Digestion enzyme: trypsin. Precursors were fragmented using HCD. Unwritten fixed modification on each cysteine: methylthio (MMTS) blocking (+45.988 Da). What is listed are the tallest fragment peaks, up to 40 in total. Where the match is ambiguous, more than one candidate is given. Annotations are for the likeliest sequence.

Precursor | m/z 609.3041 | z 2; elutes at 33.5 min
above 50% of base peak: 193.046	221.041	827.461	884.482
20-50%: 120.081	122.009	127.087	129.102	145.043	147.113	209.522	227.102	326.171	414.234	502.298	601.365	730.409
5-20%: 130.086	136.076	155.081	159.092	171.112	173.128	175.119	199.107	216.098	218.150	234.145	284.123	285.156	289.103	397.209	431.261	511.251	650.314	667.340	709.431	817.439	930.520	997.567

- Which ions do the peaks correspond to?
  122.009 (a1); 127.087 (int. GP-28); 129.102 (y1-18); 130.086 (y1-17); 147.113 (y1); 155.081 (int. GP); 171.112 (int. LG); 193.046 (a2); 199.107 (int. PE-28); 218.150 (y2); 221.041 (b2); 227.102 (int. PE); 284.123 (int. GPE); 285.156 (int. VAN); 326.171 (int. PEV); 397.209 (int. LGPE); 414.234 (y8^2+); 431.261 (y4); 502.298 (y5); 511.251 (int. PEVAN); 601.365 (y6); 730.409 (y7); 827.461 (y8); 884.482 (y9); 997.567 (y10)

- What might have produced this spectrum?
  CALGPEVANVAK (high)

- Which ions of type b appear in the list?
  b2.

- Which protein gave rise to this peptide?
  Polymeric immunoglobulin receptor (PIGR, P01833, Homo sapiens), residues 257 to 268.

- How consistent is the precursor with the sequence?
  With a calculated m/z of 609.3045, the error comes to -0.6 ppm.

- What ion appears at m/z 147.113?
  m/z 147.113 is y1: the last residue (K), charge 1+.